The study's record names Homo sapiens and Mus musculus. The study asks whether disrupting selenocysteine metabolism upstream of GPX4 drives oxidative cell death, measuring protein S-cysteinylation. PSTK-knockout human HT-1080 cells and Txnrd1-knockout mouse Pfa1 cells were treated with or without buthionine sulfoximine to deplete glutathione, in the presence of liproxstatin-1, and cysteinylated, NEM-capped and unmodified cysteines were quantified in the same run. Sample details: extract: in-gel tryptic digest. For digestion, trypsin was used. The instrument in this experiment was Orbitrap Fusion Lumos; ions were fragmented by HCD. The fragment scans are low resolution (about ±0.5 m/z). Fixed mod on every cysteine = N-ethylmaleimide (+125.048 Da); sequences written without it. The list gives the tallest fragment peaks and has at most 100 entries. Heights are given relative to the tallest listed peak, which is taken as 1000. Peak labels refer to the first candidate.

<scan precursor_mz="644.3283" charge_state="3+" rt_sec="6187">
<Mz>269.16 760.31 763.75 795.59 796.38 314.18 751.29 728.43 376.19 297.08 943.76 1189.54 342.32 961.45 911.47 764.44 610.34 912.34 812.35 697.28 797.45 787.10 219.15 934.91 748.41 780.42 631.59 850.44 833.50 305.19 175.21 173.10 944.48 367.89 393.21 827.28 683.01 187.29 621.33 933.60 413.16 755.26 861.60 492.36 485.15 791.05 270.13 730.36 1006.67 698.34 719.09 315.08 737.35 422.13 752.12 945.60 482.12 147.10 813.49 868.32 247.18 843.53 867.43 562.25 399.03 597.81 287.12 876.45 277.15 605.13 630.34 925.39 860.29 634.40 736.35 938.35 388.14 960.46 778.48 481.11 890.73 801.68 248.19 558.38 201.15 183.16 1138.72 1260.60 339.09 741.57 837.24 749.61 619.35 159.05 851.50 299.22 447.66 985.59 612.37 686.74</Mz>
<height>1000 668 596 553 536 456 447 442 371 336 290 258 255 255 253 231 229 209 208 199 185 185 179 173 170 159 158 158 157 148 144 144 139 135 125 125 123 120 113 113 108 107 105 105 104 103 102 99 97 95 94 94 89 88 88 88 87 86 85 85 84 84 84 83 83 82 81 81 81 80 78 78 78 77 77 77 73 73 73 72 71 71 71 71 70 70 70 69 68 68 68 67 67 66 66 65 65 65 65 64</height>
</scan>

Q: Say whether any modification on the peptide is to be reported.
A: Yes. Modification list: oxidation on M14.

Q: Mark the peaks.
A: y1 = 147.10, y3 = 305.19, y5++ = 277.15, y6 = 610.34, y7 = 697.28, y8 = 812.35, y9 = 925.39, y14++ = 760.31, y15++ = 795.59, b3 = 413.16, b8 = 1006.67, b6-H2O = 778.48, b7-NH3 = 876.45, b15-H2O++ = 833.50, a1 = 201.15, a2 = 314.18, a5 = 612.37, y7 13C = 698.34, y8 13C = 813.49

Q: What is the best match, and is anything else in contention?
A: {"CLANLRPLLDSGTM(ox)GTK": "99%"}

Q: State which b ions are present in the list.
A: b3 and b8.

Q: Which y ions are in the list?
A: y1, y3, y5, y6, y7, y8, y9, y14 and y15.

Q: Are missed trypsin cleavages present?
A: Missed sites: 0.

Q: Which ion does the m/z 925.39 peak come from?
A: The identity of the m/z 925.39 peak is y9: the last 9 residues (LDSGTMGTK), charge 1+.